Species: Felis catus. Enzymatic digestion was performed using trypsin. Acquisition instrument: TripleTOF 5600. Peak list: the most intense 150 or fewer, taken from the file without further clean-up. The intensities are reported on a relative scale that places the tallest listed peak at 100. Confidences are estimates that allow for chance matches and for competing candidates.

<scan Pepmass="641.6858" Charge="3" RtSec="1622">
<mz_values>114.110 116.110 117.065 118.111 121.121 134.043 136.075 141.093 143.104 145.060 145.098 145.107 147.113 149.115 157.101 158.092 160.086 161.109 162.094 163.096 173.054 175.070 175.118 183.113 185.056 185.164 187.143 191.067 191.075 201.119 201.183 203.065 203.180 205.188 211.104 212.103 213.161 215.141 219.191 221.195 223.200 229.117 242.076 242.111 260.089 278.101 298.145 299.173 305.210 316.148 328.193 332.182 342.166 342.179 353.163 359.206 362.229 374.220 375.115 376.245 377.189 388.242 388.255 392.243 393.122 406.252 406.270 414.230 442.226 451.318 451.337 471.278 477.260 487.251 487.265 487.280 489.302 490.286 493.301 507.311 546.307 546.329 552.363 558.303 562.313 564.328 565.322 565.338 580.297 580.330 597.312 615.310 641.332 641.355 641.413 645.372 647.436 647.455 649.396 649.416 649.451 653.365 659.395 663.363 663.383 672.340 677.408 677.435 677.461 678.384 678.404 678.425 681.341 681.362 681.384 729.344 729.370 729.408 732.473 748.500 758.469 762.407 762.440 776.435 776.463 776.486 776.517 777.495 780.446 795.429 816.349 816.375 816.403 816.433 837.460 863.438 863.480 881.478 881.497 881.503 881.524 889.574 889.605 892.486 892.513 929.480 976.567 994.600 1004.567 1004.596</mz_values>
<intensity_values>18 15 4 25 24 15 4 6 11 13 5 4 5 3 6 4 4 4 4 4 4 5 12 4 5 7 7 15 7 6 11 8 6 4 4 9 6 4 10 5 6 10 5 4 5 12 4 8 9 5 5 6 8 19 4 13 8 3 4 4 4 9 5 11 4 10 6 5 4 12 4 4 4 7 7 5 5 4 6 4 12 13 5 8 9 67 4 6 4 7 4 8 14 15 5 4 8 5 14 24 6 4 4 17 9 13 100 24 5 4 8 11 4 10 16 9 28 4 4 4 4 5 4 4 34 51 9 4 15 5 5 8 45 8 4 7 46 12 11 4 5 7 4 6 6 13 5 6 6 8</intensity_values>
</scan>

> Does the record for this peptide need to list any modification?
Yes, it bears an iTRAQ 8-plex tag on the N-terminus.

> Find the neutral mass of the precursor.
Multiplying (m/z − 1.00728) by 3 gives a neutral mass of 1922.036 Da.

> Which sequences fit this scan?
[+304.2054]-STSTVTLLSGGGAGAPSR (prob. 99%)

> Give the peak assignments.
863.480 (b6-H2O); 816.403 (y10); 729.370 (y9); 118.111 (reporter); 121.121 (reporter); 342.179 (y3-NH3); 114.110 (reporter); 663.363 (b4-H2O); 116.110 (reporter); 780.446 (b5); 929.480 (y11); 359.206 (y3); 672.340 (y8); 175.118 (y1); 881.497 (b6); 392.243 (b1); 681.362 (b4); 562.313 (b3-H2O); 558.303 (y6); 615.310 (y7); 580.330 (b3); 487.265 (y5); 493.301 (b2); 976.567 (b7-H2O); 158.092 (y1-NH3); 762.440 (b5-H2O); 597.312 (y7-H2O)

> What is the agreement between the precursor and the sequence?
Referenced to the computed m/z of 641.6865, the error is -1.0 ppm.

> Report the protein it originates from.
Myocardial zonula adherens protein (MYZAP, A0ABI7Y0X4), residues 4 to 21.